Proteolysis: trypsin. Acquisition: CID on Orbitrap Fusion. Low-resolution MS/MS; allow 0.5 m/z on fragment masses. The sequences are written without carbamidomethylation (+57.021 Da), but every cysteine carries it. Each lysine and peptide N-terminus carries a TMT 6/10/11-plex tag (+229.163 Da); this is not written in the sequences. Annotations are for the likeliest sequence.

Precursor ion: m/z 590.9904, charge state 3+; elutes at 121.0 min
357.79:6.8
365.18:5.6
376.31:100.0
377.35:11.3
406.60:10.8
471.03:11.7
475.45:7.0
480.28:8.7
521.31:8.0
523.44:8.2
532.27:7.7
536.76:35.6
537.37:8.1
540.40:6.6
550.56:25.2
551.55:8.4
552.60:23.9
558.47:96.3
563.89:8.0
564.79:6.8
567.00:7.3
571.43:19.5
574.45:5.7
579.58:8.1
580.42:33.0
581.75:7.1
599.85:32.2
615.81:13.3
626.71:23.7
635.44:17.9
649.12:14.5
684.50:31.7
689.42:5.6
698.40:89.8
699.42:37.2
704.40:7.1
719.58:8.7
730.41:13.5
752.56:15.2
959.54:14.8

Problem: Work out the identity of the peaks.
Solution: 357.79 is y5-H3PO4++ | 376.31 is y1 | 377.35 is y1 isotope | 471.03 is y6++ | 475.45 is y2 | 480.28 is b6++ | 521.31 is y7++ | 532.27 is y3 | 536.76 is b7++ | 558.47 is precursor-H3PO4+++ | 571.43 is a3 or b8-H3PO4++ | 599.85 is b9-H3PO4++ | 649.12 is b9++ | 689.42 is b10-H2O++ | 698.40 is b10++ | 699.42 is y4 | 730.41 is b4 | 959.54 is b6

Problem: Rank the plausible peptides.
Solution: {"QQLMTQIS[+79.9663]GVK": "almost certain"}

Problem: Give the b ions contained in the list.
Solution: b4, b6, b7, b9 and b10.

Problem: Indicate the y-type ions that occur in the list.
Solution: y1, y2, y3, y4, y6 and y7.